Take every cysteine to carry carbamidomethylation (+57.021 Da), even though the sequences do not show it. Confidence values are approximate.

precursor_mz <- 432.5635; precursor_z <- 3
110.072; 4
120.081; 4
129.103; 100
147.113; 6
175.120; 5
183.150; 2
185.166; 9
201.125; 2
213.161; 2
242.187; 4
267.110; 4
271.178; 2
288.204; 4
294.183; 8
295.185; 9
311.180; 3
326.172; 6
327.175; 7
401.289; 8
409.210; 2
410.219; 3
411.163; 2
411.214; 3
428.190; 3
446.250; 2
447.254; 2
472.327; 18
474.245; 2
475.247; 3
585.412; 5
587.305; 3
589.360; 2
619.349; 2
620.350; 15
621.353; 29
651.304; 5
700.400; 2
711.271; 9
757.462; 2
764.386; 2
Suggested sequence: HEGSQGDIALLR
Match confidence: very high
Other candidates: none close
Molecular formula: C54H90N18O19 | Organism: Equus caballus
Annotation: immonium H = 110.07 | y1+ = 175.12 | b2+ = 267.11 | y2-NH3+ = 271.18 | y2+ = 288.20 | y3+ = 401.29 | b4+ = 411.16 | y4+ = 472.33 | y5+ = 585.41 | b7+ = 711.27 | y7+ = 757.46

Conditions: Sample source (organism): Equus caballus. Sample details: material: airway mucus from bronchoalveolar lavage fluid; extract: Alcian Blue precipitated mucus pellet, FASP tryptic digest. Digestion of the proteins employed trypsin. Spectra from Q Exactive HF, fragmentation method HCD.